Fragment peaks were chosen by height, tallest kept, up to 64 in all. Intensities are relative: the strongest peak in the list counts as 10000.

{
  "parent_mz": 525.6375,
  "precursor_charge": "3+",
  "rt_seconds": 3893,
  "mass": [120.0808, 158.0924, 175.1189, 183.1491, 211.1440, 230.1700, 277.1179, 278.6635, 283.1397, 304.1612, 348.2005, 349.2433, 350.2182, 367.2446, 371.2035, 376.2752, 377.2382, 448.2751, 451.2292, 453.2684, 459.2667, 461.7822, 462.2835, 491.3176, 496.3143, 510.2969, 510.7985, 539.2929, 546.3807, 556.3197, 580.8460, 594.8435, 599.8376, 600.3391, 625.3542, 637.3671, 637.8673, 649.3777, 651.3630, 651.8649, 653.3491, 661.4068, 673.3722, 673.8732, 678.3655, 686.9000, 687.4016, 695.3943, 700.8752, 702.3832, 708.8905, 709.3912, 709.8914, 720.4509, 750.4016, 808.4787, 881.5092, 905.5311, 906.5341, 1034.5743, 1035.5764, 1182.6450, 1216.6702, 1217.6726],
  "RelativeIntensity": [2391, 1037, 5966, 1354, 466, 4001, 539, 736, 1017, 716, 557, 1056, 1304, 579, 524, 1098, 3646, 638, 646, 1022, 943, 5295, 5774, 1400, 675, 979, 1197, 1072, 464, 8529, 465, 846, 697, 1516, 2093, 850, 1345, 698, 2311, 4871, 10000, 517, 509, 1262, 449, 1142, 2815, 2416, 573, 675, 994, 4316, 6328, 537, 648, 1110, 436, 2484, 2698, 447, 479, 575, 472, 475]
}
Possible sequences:
#1 [TMT6plex]-FFEPIRPANVR, confident, 99%
Modifications: a TMT 6/10/11-plex tag on the N-terminus; Formula: C71[13C]4H116N19[15N]O17; Monoisotopic mass: 1573.8932 Da; Precursor error: -1.6 ppm; Explained intensity: 66%; Bond coverage: 7 of 10; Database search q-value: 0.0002; Source protein: Glorund, isoform D (glo, A0ACD4DAT6); Location: 500-510; Taxon: Drosophila melanogaster
Explained peaks:
* 175.1189 = y1+
* 459.2667 = y4+
* 556.3197 = y5+
* 278.6635 = y5++
* 461.7822 = y8++
* 599.8376 = y10++
* 377.2382 = b1+
* 653.3491 = b3+
* 750.4016 = b4+
* 510.2969 = b6++
* 651.3630 = b9++
* 158.0924 = y1-NH3+
* 371.2035 = y3-NH3+
* 539.2929 = y5-NH3+
* 695.3943 = y6-NH3+
* 348.2005 = y6-NH3++
* 808.4787 = y7-NH3+
* 905.5311 = y8-NH3+
* 453.2684 = y8-NH3++
* 1034.5743 = y9-NH3+
* 349.2433 = a1+
* 496.3143 = a2+
* 625.3542 = a3+
* 183.1491 = int(PI-CO)
* 211.1440 = int(PI)
* 277.1179 = int(FE)
* 283.1397 = int(PAN)
* 367.2446 = int(PIR)
* 649.3777 = int(PIRPAN)
* 120.0808 = imm(F)
* 230.1700 = cleaved tag
* 462.2835 = y8++ isotope
* 510.7985 = b6++ isotope
* 906.5341 = y8-NH3+ isotope
* 1035.5764 = y9-NH3+ isotope

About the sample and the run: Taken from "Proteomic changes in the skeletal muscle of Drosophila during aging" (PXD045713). Sample organism: Drosophila melanogaster. Sample conditions: run type: fraction series; strain: w1118; material: thorax (skeletal muscle), male; mixed conditions: age 1 week and 8 weeks; fraction: 10. Proteolytic enzyme: trypsin. Acquisition details: instrument Orbitrap Fusion, fragmentation HCD.